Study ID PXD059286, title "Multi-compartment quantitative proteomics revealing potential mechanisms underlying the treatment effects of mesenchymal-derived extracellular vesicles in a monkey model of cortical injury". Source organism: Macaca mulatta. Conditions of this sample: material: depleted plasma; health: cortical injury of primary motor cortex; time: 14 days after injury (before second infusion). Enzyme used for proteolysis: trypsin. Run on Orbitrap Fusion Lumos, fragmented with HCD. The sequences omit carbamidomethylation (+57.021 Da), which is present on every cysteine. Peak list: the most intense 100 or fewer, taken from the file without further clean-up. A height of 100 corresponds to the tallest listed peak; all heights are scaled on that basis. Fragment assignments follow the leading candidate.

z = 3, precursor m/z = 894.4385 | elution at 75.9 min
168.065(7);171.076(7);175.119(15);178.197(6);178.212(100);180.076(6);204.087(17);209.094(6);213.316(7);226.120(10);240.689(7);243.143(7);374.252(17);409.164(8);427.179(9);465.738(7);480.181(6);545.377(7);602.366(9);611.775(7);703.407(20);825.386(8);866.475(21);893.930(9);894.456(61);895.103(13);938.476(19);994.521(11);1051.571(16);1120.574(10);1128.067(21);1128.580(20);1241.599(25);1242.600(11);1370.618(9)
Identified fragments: 175.119: y1 | 374.252: y3 | 409.164: b4-H2O | 427.179: b4 | 602.366: y5 | 703.407: y6 | 825.386: b8 | 866.475: y7 | 938.476: b9 | 994.521: y8 | 1051.571: b10 | 1120.574: b11-H2O | 1128.067: y20++ | 1241.599: y10 | 1242.600: y10 13C
Peptide call: GMTHPLSTLISSSQSCQYTLDAKR (0.90)
Mods: only the fixed ones
Elemental formula: C112H185N33O39S2
Precursor mass error: -0.5 ppm
Cleavages seen: 11 of 23